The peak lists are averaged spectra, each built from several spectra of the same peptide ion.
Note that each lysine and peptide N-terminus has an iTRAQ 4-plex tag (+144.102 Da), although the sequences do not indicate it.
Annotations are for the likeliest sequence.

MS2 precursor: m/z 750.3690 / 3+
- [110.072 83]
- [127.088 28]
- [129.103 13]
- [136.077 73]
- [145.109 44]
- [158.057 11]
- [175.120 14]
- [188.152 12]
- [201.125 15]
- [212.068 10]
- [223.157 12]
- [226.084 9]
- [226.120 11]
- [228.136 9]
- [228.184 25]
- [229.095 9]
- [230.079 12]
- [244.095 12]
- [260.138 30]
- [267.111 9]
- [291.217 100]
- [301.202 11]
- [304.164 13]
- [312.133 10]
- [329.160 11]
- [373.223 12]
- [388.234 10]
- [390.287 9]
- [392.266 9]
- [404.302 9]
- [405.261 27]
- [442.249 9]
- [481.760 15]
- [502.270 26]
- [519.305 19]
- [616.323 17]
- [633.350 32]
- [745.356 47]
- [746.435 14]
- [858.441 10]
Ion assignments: imm(H) 110.072; imm(Y) 136.077; intact tag 145.109; int. IS 201.125; int. IN 228.136; int. NN 229.095; int. QD 244.095; b1 260.138; int. EH 267.111; y1 291.217; b2 373.223; y2-NH3 388.234; y2 405.261; y6(2+) 442.249; b3 502.270; y3 519.305; y4-NH3 616.323; y4 633.350; b5 745.356; y5 746.435; b6 858.441
Peptide: DLEQDISEYEHINNNK
Match probability: 99%
Modifications: only the fixed ones; Elemental formula: C90[13C]6H149N25[15N]2O35; Calculated monoisotopic mass: 2248.0851 Da; Backbone bonds with an ion: 11 of 15; Residues the ladder does not order: Q4-D5, S7-E10

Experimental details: The sample was prepared from Plasmodium falciparum. How were the ions fragmented? By HCD.